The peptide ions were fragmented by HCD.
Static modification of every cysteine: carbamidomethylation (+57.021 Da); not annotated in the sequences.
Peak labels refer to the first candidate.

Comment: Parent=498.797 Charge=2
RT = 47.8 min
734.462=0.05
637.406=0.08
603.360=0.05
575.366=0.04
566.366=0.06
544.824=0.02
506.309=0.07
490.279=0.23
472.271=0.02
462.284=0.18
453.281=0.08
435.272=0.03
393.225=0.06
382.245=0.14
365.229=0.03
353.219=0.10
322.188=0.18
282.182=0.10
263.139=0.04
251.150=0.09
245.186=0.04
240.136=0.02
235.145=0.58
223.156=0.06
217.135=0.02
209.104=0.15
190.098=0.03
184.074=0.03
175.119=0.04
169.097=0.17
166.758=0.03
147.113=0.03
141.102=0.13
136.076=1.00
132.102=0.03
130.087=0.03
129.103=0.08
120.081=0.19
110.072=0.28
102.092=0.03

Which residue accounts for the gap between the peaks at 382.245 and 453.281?
Subtraction gives 71.036, which matches the residue mass of alanine (A) (71.037).

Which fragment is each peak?
y1 132.102
y2 245.186
y3 382.245
y4 453.281
y5 566.366
y6 637.406
y7 734.462
b2 263.139
y4-18 435.272
a2 235.145
int(PA-28) 141.102
int(PA) 169.097
int(AH) 209.104
int(HL-28) 223.156
int(HL) 251.150
int(PAI) 282.182
int(IAH) 322.188
int(PAIA) 353.219
int(AIAH) 393.225
int(PAIAH) 490.279
int(PAIAHL) 603.360
imm(H) 110.072
imm(Y) 136.076

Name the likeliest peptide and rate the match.
1. YVPAIAHLI 99%

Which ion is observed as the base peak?
The peak at m/z 136.076 is imm(Y): the immonium ion of tyrosine.